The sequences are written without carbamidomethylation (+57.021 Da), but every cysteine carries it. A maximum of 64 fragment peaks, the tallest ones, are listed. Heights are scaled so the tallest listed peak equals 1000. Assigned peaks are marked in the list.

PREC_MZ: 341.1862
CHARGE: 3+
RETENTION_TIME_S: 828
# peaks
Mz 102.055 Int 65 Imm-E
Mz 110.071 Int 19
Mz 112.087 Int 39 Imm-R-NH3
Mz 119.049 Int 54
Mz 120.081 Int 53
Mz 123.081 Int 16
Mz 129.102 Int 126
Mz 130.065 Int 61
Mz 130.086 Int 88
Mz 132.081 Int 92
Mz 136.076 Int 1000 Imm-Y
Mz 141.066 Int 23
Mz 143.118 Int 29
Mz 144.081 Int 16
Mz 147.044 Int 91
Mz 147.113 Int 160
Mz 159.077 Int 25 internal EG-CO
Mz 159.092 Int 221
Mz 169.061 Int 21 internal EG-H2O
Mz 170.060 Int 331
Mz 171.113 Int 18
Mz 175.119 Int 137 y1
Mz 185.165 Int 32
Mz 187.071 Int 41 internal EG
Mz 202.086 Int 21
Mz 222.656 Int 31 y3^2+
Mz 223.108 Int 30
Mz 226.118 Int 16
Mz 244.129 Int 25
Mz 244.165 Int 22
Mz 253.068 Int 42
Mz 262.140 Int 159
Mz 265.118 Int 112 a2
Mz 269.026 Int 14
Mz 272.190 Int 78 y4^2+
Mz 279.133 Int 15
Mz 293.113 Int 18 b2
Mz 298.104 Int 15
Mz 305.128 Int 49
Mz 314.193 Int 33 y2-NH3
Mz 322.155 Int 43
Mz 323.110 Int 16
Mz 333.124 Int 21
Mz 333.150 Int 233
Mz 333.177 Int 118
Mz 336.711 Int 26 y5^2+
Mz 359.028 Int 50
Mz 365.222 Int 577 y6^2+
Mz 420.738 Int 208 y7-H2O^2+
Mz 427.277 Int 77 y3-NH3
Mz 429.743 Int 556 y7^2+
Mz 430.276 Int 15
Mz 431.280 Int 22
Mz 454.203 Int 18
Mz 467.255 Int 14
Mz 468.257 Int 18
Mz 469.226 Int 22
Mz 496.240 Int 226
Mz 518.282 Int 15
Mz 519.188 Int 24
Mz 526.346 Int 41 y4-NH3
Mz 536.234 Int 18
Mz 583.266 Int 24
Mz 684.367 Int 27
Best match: YEGEVIRR, 0.99
Monoisotopic mass: 1020.5352 Da
Intensity explained: 53%
Backbone bonds with an ion: 6 of 7
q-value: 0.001
Protein's organism: Streptomyces albidoflavus
Precursor neutral mass: 1020.537 Da
Residues whose order the peaks leave open: I6-R7

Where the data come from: Digestion of the proteins employed trypsin. Run on Orbitrap Exploris 480, fragmented with HCD.